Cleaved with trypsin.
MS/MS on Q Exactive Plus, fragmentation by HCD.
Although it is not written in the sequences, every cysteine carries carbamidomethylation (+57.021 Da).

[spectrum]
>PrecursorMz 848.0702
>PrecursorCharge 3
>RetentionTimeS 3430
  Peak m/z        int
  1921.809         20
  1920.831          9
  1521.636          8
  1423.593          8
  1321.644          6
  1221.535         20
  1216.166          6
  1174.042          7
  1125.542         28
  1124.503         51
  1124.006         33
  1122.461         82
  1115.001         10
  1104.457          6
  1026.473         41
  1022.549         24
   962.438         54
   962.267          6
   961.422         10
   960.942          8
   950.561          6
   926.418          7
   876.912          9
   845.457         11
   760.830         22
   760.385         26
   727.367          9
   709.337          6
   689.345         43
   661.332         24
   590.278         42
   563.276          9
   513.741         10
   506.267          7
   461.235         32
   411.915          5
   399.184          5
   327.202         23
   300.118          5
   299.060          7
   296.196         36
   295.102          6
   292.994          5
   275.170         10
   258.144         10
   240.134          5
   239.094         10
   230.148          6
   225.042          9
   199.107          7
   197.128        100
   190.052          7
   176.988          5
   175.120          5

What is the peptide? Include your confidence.
1. VPVPTKPESSPSDVCDSAVEGEQK - near certain, 99%

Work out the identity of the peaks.
y2 275.170, y4 461.235, y5 590.278, y6 689.345, y7 760.385, y9 962.438, y10 1122.461, y11 1221.535, y13 1423.593, y14²⁺ 760.830, y18 1920.831, y21²⁺ 1124.006, b2 197.128, b3 296.196, b10 1022.549, b13 1321.644, b13²⁺ 661.332, y2-NH3 258.144, y10-H2O 1104.457, y21-H2O²⁺ 1115.001, int. PT 199.107, int. TK 230.148, int. PSD 300.118, int. PTK 327.202, int. PSDV 399.184, y21²⁺ M+1 1124.503

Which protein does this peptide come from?
Jouberin (Ahi1, Q8K3E5), residues 95 to 118.

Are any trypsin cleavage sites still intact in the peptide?
There are none.

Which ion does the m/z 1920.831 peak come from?
m/z 1920.831 is identified as y18, representing the last 18 residues (PESSPSDVCDSAVEGEQK), charge 1+.

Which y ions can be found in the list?
y2, y4, y5, y6, y7, y9, y10, y11, y13, y14, y18 and y21.